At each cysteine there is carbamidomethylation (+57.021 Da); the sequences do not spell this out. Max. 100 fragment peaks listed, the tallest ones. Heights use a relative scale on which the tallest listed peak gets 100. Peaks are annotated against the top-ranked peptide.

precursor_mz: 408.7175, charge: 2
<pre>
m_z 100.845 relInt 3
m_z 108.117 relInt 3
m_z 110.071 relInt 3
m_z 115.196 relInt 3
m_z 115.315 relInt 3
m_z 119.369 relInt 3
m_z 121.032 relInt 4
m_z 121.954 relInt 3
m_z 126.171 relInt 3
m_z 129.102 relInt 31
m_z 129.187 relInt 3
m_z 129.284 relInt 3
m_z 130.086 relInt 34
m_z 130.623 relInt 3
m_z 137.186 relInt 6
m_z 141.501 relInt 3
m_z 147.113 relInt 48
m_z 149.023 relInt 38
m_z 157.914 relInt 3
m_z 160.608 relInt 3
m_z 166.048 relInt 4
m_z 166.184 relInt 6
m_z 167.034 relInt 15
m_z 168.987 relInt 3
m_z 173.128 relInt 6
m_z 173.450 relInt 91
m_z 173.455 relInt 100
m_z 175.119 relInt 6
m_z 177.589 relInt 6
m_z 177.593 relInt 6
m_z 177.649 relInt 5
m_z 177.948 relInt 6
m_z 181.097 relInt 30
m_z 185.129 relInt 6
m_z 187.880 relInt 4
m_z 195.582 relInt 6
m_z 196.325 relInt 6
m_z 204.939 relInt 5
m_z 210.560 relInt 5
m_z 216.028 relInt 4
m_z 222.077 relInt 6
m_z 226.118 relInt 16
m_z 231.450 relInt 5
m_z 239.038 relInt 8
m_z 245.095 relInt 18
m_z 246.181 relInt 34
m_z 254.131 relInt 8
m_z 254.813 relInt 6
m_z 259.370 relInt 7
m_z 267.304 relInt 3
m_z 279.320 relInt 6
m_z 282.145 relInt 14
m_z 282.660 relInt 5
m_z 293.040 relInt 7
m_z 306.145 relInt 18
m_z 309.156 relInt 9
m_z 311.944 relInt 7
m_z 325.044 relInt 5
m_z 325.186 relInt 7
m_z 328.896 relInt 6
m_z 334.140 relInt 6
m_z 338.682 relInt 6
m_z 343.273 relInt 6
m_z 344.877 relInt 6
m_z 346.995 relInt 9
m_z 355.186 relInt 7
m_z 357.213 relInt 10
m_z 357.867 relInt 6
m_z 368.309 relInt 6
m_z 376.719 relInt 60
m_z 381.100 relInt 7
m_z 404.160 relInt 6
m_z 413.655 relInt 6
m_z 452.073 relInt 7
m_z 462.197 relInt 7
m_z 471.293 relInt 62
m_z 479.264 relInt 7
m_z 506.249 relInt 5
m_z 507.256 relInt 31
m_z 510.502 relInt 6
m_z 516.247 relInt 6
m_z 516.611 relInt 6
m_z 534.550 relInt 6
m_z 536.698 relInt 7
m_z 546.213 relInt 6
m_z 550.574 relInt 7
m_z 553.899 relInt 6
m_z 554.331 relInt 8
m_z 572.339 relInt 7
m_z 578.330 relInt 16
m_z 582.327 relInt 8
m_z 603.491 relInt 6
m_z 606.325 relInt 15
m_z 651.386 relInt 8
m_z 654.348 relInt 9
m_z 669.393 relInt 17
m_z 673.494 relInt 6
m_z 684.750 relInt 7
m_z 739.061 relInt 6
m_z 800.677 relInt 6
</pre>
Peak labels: 147.113: y(1) +K; 246.181: y(2) +V; 471.293: y(4) +PQ; 572.339: y(5) +T; 669.393: y(6) +P; 245.095: b(2) +M(ox)P; 129.102: y(1)-H2O; 130.086: y(1)-NH3; 357.213: y(3)-NH3; 554.331: y(5)-H2O; 651.386: y(6)-H2O; 181.097: b(2)-CH4SO; 282.145: b(3)-CH4SO; 507.256: b(5)-CH4SO; 606.325: b(6)-CH4SO; 376.719: precursor-CH4SO²⁺; 325.186: PQV internal
Peptide: M(ox)PTPQVK (very strong)
Modified residues: oxidation on M1
Formula: C35H61N9O11S
Theoretical neutral mass: 815.4211 Da
Error: -0.8 ppm
Intensity explained: 38%
Bond coverage: 5 of 6
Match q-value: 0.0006
Observed mass: 815.420 Da
Residues whose order the peaks leave open: P4-Q5

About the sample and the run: Species in the dataset: Sulfurospirillum multivorans and Sulfurospirillum cavolei NBRC 109482. Experimental condition: material: cells; extract: crude extract, short SDS gel cleanup. Cleavage enzyme: trypsin. MS instrument: Orbitrap Fusion | fragmentation: HCD.